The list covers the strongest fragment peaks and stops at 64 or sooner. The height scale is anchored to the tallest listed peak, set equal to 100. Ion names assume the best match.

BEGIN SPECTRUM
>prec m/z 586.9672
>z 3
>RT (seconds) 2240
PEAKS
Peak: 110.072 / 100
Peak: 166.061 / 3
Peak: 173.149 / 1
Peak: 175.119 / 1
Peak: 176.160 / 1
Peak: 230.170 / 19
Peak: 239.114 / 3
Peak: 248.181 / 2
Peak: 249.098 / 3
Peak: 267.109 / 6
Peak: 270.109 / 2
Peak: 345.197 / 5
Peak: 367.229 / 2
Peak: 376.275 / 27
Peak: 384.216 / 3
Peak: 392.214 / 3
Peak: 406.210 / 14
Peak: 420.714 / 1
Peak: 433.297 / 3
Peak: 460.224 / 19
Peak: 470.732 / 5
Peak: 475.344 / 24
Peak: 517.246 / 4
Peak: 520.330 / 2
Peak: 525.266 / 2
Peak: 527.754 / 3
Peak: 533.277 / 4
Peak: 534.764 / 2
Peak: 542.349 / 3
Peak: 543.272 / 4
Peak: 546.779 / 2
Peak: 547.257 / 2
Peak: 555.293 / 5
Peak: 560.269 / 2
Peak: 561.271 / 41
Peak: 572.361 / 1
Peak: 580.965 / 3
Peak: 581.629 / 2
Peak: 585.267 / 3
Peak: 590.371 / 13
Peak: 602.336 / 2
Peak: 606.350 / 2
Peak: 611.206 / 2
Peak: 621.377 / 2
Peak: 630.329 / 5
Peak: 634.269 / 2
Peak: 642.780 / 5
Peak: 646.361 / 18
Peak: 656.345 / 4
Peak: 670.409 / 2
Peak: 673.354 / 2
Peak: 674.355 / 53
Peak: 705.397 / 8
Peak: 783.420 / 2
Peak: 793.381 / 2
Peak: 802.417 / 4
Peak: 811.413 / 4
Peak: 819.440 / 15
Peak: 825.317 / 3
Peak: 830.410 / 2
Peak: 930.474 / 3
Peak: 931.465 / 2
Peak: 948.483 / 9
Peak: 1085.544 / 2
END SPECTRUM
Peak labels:
376.275	y_1+ +K[+229.1629]
475.344	y_2+ +V
590.371	y_3+ +D
705.397	y_4+ +D
819.440	y_5+ +N
948.483	y_6+ +E
1085.544	y_7+ +H
543.272	y_7++
345.197	b_1+ +[+229.1629]-D
460.224	b_2+ +D
561.271	b_3+ +T
674.355	b_4+ +I
811.413	b_5+ +H
406.210	b_5++
470.732	b_6++ +E
527.754	b_7++ +N
585.267	b_8++ +D
642.780	b_9++ +D
572.361	y_3-H2O+
802.417	y_5-NH3+
930.474	y_6-H2O+
931.465	y_6-NH3+
534.764	y_7-NH3++
656.345	b_4-H2O+
634.269	b_9-NH3++
533.277	a_3+
646.361	a_4+
783.420	a_5+
580.965	precursor-H2O+++
239.114	internal HE-CO
249.098	internal HE-H2O
267.109	internal HE
110.072	imm H
230.170	whole tag
Best match: [+229.1629]-DDTIHENDDVK[+229.1629]
P(correct): 99%
Other contenders: nothing close
Precursor error: -2.3 ppm
Explained intensity: 86%
Source protein: Cytochrome b-c1 complex subunit 7 (UQCRB, F6Z0Q3)
Position in protein: 3-13
Organism: Equus caballus
Measured neutral mass: 1757.880 Da
Residues the ladder does not order: none

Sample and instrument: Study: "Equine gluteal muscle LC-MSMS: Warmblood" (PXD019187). Sample organism: Equus caballus. Sample details: strain: Warmblood; material: gluteus medius muscle; mixed groups: myofibrillar myopathy and control horses in one TMT10 set; extract: RIPA buffer protein extract, tryptic peptides. Protease: trypsin. The mass spectrometer used for acquisition was Q Exactive HF.